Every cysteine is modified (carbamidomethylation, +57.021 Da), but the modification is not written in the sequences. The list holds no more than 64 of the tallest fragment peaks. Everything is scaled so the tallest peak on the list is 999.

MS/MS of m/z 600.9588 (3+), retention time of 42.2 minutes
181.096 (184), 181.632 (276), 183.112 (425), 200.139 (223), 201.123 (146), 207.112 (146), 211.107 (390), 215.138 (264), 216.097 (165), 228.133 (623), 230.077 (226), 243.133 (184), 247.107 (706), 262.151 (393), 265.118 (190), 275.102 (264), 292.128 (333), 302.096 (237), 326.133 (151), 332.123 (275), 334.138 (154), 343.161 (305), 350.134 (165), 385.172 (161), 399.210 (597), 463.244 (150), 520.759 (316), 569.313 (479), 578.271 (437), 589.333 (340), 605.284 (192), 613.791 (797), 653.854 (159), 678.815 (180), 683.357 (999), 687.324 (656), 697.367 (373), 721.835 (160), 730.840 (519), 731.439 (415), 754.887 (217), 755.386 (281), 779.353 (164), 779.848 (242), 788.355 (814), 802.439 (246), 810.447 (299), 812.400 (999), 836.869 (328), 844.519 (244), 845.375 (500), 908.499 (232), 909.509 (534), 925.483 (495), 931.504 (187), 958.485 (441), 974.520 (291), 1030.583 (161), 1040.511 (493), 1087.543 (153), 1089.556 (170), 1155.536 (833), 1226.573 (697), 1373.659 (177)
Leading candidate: EYDSEFDAISQQLKK, 90%
Modifications: none | Formula: C79H121N19O29 | Precursor mass error: -1.8 ppm | Share of listed intensity explained: 12% | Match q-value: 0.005 | Protein match: Uncharacterized glycosyl hydrolase YBR056W (YBR056W, P38081) | Position in protein: 74-88 | Protein's organism: Saccharomyces cerevisiae | Measured neutral mass: 1799.855 Da
Identified fragments: 731.439 (y6) | 844.519 (y7) | 1030.583 (y9) | 589.333 (y10++) | 653.854 (y11++) | 697.367 (y12++) | 754.887 (y13++) | 275.102 (b2-H2O) | 265.118 (a2) | 755.386 (y13++ 13C)
Likely also present: LNDSFADDLENGLHSR [z=3] - 228.133 (b2) | 262.151 (y2) | 343.161 (b3) | 399.210 (y3) | 569.313 (y5) | 683.357 (y6) | 812.400 (y7) | 925.483 (y8) | 1040.511 (y9) | 1155.536 (y10) | 1226.573 (y11)

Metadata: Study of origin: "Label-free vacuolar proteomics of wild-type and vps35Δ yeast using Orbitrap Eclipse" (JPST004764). Source organism: Saccharomyces cerevisiae. Enzymatic digestion was performed using trypsin. Acquired on Orbitrap Eclipse with HCD.